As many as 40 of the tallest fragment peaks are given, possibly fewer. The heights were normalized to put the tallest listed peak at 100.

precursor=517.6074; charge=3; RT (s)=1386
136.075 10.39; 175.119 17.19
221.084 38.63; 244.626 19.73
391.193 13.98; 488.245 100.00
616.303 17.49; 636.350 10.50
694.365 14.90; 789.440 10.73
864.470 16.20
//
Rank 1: VAHWLSIGAQPSER
Confidence in the match: probable
Calculated monoisotopic mass: 1549.8001 Da; Precursor mass error: +0.2 ppm; Intensity explained: 78%; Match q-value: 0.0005
Ion assignments: {"175.119": "y1", "391.193": "y3", "488.245": "y4", "244.626": "y4++", "616.303": "y5", "694.365": "b6", "864.470": "b8", "789.440": "b7-H2O"}

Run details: Sample conditions: material: biological traces on historical clothing; extract: SDS-PAGE single band, trypsin digest. The protein sample was treated with trypsin for digestion. Note that the instrument was Orbitrap Astral.